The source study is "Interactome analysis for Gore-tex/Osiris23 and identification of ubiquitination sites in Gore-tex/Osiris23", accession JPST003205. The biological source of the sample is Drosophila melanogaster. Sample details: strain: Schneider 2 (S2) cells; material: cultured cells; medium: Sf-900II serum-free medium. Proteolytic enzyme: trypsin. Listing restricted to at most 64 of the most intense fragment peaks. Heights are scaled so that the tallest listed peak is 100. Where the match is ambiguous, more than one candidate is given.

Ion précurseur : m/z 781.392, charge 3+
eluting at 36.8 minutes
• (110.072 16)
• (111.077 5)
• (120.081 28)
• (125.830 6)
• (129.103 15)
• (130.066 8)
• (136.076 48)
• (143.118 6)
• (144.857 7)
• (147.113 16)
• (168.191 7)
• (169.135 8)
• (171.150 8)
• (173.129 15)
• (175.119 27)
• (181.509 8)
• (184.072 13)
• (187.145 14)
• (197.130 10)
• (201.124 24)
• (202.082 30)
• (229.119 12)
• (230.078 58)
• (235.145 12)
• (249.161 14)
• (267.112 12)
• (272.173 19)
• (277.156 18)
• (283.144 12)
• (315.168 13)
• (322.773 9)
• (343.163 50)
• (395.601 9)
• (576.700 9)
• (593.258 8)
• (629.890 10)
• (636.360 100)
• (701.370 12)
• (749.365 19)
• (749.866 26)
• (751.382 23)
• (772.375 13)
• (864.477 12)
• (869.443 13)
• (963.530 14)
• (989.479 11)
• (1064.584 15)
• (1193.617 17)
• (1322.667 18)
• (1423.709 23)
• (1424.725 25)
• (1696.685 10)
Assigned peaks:
- y1, 175.12
- y5, 636.36
- y6, 751.38
- y7, 864.48
- y8, 963.53
- y9, 1064.58
- y10, 1193.62
- y11, 1322.67
- y12, 1423.71
- y15(2+), 869.44
- b2, 230.08
- b3, 343.16
- a2, 202.08
- a3, 315.17
- int TV-CO, 173.13
- int TV, 201.12
- int DI, 229.12
- int IY-CO, 249.16
- int IY, 277.16
- imm. H, 110.07
- imm. Y, 136.08
Rank 1: NDIYVSNITEETVLDPNHLR
Probability correct: 99%
PTMs: none
Monoisotopic mass: 2341.1550 Da
Backbone bonds with an ion: 12 of 19
Protein: Protein claret segregational (ncd, P20480)
Taxon: Drosophila melanogaster
Order not shown by the fragments: N1-D2, Y4-V5, S6-I8, P16-L19